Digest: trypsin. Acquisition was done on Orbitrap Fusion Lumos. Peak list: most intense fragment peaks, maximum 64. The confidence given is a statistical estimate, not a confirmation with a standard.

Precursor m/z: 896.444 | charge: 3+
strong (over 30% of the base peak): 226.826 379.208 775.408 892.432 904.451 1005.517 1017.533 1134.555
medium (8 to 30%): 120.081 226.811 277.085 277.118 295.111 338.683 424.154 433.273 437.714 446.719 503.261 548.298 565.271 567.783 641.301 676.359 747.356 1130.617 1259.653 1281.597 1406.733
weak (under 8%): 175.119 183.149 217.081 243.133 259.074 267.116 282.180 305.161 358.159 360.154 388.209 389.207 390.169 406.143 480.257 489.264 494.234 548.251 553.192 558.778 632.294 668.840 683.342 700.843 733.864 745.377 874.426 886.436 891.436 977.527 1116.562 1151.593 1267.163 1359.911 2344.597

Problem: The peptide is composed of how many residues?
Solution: 20 amino acid residues.

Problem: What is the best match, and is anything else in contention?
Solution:
- (+304.21)-QDQTDIEM(+15.99)FELLEPIADGFR [0.99]

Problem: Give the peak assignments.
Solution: 120.081 -> imm. F, 175.119 -> y_1+, 217.081 -> internal TD, 243.133 -> internal IE, 259.074 -> internal EM(+15.99)-H2O, 267.116 -> internal M(+15.99)F-CO, 277.085 -> internal EM(+15.99), 277.118 -> internal FE, 282.180 -> internal PIA, 295.111 -> internal M(+15.99)F, 305.161 -> y_2-NH3+, 358.159 -> internal DIE, 379.208 -> y_3+, 388.209 -> y_7++, 390.169 -> internal IEM(+15.99), 406.143 -> internal EM(+15.99)F-H2O, 424.154 -> internal EM(+15.99)F, 433.273 -> b_1+, 494.234 -> y_4+, 548.251 -> y_5-NH3+, 548.298 -> b_2+, 553.192 -> internal EM(+15.99)FE, 565.271 -> y_5+, 676.359 -> b_3+, 775.408 -> y_7+, 874.426 -> b_5-H2O+, 886.436 -> y_8-H2O+, 892.432 -> b_5+, 904.451 -> y_8+, 977.527 -> a_6+, 1005.517 -> b_6+, 1017.533 -> y_9+, 1130.617 -> y_10+, 1134.555 -> b_7+, 1259.653 -> y_11+, 1281.597 -> b_8+, 1406.733 -> y_12+

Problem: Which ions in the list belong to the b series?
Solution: b1, b2, b3, b5, b6, b7 and b8.

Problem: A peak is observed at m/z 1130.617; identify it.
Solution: The peak at m/z 1130.617 is y_10+: the last 10 residues (LLEPIADGFR), charge 1+.

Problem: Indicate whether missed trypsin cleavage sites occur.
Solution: None present.

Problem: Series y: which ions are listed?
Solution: y1, y3, y4, y5, y7, y8, y9, y10, y11 and y12.